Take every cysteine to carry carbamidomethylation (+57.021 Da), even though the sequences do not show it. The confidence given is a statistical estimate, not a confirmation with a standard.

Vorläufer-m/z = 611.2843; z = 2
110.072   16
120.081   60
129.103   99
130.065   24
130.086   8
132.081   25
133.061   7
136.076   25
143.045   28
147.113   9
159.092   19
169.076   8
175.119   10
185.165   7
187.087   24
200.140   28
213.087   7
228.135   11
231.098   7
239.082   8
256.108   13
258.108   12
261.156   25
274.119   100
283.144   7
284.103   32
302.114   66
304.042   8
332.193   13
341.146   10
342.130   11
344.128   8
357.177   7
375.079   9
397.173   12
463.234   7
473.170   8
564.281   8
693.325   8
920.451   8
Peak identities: 274.119 [a(2)] | 302.114 [b(2)] | 284.103 [b(2)-H2O] | 261.156 [y(2)] | 159.092 [Imm-W] | 332.193 [y(3)] | 564.281 [y(5)] | 693.325 [y(6)] | 920.451 [y(8)] | 357.177 [int(VQE)] | 463.234 [y(4)] | 133.061 [y(1)]
Top candidate: DWVQETMAKN
Probability correct: 0.99
Other contenders: -
Chemical formula: C52H80N14O18S | Monoisotopic mass: 1220.5496 Da | Error: +3.7 ppm | Intensity explained: 37% | Bond coverage: 7 of 9 | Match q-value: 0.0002 | Protein match: Haptoglobin (Hp, Q61646) | Position in protein: 338-347 | Taxon: Mus musculus | Order not fixed by the main ion series: D1-W2, V3-Q4

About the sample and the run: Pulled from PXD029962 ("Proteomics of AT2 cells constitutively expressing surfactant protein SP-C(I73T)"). This one is from Mus musculus. Sample conditions: strain: C57BL/6J; material: isolated lung alveolar type 2 cells; genotype: Sftpc I73T knock-in with Emc3 deletion in AT2 cells (I73T/CreERT;Emc3 flox/flox). Protease used: trypsin. The instrument in this experiment was Q Exactive HF; ions were fragmented by HCD.